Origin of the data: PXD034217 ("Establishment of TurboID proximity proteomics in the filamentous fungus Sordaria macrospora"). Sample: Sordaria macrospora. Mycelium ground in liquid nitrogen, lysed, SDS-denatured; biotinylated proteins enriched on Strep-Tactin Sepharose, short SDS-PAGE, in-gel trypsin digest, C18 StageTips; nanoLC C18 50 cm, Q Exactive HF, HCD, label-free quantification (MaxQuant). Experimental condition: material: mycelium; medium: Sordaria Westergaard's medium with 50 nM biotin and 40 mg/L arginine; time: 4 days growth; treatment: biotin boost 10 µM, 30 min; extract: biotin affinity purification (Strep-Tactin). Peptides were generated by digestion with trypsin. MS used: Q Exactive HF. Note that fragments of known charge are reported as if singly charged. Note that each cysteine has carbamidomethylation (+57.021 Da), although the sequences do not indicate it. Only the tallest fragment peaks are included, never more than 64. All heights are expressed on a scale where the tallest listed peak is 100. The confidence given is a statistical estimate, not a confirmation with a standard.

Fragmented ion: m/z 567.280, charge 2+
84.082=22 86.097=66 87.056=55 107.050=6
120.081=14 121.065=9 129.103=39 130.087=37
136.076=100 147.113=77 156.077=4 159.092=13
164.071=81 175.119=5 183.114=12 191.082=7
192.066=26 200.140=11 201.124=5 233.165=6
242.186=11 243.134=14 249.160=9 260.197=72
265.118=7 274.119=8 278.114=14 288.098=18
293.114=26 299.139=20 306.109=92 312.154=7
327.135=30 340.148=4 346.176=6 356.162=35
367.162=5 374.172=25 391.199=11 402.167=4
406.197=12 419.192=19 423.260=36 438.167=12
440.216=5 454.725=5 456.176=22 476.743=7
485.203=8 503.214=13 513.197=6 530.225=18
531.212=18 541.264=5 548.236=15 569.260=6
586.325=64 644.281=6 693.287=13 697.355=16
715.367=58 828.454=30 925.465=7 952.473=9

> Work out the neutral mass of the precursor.
The m/z less the proton mass (1.00728), all multiplied by 2, is 1132.545 Da.

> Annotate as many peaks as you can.
y1 = 147.113, y2 = 260.197, y3 = 423.260, y4 = 586.325, y5 = 715.367, y6 = 828.454, b1 = 192.066, b2 = 306.109, b3 = 419.192, b4 = 548.236, y1-H2O = 129.103, y1-NH3 = 130.087, y2-H2O = 242.186, y5-H2O = 697.355, y7-NH3 = 925.465, b2-H2O = 288.098, b3-NH3 = 402.167, b4-H2O = 530.225, b4-NH3 = 531.212, b5-H2O = 693.287, a1 = 164.071, a2 = 278.114, a3 = 391.199, LE internal = 243.134, EY-CO internal = 265.118, EY internal = 293.114, YY-CO internal = 299.139, YY internal = 327.135, LEY internal = 406.197, EYY-H2O internal = 438.167, YYL internal = 440.216, EYY internal = 456.176, LEYY internal = 569.260, imm(K-NH3) = 84.082, imm(L/I) = 86.097, imm(N) = 87.056, imm(Y) = 136.076

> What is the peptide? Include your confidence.
[Formyl]-YNLEYYLK
Chance of being right: 90%

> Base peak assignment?
The ion imm(Y) gives the peak at m/z 136.076; it corresponds to the immonium ion of tyrosine.

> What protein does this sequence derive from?
Pyruvate carboxylase (SMACR_05967, A0A8S8ZUM7), residues 690 to 697.